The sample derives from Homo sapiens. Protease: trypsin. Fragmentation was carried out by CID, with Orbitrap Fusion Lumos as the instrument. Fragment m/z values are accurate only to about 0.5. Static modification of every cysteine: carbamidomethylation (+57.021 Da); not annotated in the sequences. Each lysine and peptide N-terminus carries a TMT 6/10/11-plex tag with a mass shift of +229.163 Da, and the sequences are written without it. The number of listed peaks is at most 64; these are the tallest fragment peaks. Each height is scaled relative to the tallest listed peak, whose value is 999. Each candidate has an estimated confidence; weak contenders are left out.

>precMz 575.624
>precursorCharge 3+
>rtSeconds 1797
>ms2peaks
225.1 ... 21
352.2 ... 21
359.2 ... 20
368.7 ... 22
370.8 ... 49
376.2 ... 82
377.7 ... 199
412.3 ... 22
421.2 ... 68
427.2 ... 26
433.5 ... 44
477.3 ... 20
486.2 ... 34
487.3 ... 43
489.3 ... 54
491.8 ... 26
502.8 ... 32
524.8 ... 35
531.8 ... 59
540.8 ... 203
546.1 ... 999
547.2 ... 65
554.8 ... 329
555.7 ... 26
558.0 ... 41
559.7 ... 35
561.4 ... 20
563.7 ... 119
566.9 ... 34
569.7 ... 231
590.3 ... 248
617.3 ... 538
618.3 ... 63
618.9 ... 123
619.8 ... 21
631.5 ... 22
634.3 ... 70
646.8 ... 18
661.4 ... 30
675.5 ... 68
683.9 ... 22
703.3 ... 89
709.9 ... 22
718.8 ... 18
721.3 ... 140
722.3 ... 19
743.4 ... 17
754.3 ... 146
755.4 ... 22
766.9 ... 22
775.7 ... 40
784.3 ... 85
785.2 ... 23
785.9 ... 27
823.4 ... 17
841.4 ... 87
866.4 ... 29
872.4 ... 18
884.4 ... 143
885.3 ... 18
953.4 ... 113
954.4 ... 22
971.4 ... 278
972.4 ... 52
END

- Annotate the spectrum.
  {"b1": 359.2, "y3": 376.2, "y7^2": 377.7, "y8^2": 421.2, "b7^2": 486.2, "b3": 487.3, "y4": 489.3, "y9^2": 502.8, "y10^2 or y5": 546.1, "b8^2": 554.8, "precursor-H2O^3": 569.7, "b9^2": 590.3, "y6": 617.3, "y6 isotope": 618.3, "b10^2": 618.9, "b4": 634.3, "y13^2": 683.9, "b5-H2O": 703.3, "b5": 721.3, "b5 isotope": 722.3, "y7": 754.3, "y7 isotope": 755.4, "y8": 841.4, "b6-H2O": 866.4, "b6": 884.4, "b6 isotope": 885.3, "b7-H2O": 953.4, "b7-H2O isotope": 954.4, "b7": 971.4, "b7 isotope": 972.4}

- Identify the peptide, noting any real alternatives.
  EAGFSYSHAGLSNR
P(correct): 0.99